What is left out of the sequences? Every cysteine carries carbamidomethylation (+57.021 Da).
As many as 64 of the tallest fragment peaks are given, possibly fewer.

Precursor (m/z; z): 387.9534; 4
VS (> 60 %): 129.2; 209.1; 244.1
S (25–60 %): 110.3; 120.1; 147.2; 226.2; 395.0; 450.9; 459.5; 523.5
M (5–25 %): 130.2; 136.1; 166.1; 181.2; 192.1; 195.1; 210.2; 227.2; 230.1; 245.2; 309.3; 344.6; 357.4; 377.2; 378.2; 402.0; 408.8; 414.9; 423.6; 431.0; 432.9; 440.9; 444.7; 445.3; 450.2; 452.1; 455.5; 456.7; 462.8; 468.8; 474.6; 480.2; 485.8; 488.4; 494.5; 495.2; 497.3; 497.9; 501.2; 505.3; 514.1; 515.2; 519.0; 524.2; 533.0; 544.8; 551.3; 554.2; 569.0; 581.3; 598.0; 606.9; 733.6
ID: GAAHGEVGHTQFLPK
Est. probability: 0.99
Mods: none
Precursor error: +0.0 ppm
Bond coverage: 9 of 14
Fragment annotation:
110.3	H immonium
120.1	F immonium
129.2	b2
147.2	y1
226.2	y2-H2O
244.1	y2
357.4	y3
408.8	b9 2+
450.9	y12 3+
459.5	b10 2+
514.1	y9 2+
523.5	b11 2+ or b6
606.9	y11 2+
733.6	y6

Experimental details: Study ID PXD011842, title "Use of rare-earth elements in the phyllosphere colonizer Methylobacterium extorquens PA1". The analysed material came from Methylorubrum extorquens PA1. Sample details: strain: PA1; material: bacterial cells; setting: in planta (Arabidopsis thaliana phyllosphere). For digestion, trypsin was used. Measured on Orbitrap Fusion (HCD). MS2 resolution: low (0.5 m/z tolerance).